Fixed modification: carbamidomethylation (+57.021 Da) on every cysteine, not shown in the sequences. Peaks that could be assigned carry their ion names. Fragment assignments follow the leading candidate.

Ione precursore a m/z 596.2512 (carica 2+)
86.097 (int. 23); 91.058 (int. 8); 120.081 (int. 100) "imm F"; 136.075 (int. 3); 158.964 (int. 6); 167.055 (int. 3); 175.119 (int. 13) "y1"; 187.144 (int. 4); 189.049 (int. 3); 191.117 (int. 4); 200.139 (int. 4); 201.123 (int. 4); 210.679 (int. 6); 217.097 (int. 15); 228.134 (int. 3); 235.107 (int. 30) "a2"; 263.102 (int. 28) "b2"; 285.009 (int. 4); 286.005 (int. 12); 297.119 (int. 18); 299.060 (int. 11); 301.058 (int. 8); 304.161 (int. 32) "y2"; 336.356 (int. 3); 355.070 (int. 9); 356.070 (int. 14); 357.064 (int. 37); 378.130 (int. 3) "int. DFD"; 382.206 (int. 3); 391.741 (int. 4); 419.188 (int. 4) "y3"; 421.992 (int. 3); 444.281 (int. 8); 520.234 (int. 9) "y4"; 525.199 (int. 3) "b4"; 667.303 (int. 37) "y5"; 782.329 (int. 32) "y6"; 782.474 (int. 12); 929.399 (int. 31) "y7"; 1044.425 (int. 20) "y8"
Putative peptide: FDFDFTDER
Reliability: 99%
Could also be: nothing close
Mods: none
Molecular formula: C54H70N12O19
Monoisotopic mass: 1190.4880 Da
Intensity explained: 60%
Bond coverage: 8 of 8
From protein: Putative subtilase family protein (NCAV_0189, A0A2K5AP55)

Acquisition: Taxonomy: Candidatus Nitrosocaldus cavascurensis. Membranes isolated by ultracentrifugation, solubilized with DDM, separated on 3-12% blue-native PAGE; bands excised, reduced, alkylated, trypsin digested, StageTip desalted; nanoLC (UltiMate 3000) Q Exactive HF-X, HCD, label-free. Sample details: material: cell membrane fraction; medium: freshwater medium with 1 mM ammonium chloride and 1 mM pyruvate; setting: bioreactor batch culture at 68 °C, pH 7.0; extract: n-dodecyl-beta-D-maltoside solubilized membrane proteins, blue-native PAGE gel bands. The sample was digested using trypsin. Fragments with a clear isotope pattern were recalculated as singly charged ions.